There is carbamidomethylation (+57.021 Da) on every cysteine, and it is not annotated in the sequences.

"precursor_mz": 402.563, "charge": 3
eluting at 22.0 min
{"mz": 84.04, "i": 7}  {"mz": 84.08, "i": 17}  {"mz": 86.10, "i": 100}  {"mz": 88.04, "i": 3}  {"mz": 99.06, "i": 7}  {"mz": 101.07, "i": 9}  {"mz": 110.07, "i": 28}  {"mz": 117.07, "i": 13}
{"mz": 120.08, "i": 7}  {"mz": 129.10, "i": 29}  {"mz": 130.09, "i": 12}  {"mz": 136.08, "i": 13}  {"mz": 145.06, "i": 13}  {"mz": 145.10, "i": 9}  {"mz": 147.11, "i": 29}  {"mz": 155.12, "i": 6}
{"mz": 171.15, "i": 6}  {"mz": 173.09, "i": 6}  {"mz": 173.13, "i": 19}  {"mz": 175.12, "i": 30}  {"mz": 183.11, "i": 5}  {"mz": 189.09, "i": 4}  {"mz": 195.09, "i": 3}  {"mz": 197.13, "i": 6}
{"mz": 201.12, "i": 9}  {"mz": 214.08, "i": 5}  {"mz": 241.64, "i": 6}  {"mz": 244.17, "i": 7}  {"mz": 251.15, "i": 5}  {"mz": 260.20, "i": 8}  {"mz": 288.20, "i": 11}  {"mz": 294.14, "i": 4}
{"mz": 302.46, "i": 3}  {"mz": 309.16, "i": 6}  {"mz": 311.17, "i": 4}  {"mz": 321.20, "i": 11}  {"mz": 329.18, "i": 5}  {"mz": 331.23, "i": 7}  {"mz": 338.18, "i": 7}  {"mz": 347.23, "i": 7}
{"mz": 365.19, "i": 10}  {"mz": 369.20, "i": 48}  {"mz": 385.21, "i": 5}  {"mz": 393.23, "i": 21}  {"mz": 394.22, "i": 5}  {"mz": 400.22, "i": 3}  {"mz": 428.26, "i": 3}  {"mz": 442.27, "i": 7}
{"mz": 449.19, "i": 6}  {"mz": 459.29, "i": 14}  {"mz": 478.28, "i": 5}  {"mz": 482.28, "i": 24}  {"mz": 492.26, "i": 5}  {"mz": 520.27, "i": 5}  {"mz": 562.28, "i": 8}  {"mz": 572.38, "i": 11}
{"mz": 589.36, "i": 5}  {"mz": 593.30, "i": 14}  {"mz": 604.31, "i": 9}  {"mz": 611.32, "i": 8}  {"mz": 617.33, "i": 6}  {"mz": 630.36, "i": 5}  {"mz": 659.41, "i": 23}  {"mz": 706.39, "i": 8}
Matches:
  SLHTATLIGHR (confidence 0.99)
PTMs: none | Elemental formula: C52H88N18O15 | Share of listed intensity explained: 45% | Cleavages seen: 6 of 10 | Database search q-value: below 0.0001 | Precursor neutral mass: 1204.667 Da
Interpreted peaks: 86.10 (immonium L/I), 369.20 (y3), 175.12 (y1), 110.07 (immonium H), 482.28 (y4), 173.13 (a2), 593.30 (b6-H2O), 145.10 (TA-CO internal), 201.12 (b2), 611.32 (b6), 706.39 (b7-H2O), 338.18 (b3), 173.09 (TA internal), 241.64 (y4++), 492.26 (b5-H2O), 183.11 (b2-H2O), 251.15 (LH internal), 195.09 (GH internal)

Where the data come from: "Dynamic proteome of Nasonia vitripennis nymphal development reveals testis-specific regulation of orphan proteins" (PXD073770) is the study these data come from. Source organism: Nasonia vitripennis. The peptides come from proteins digested with trypsin. Instrument used: Q Exactive HF.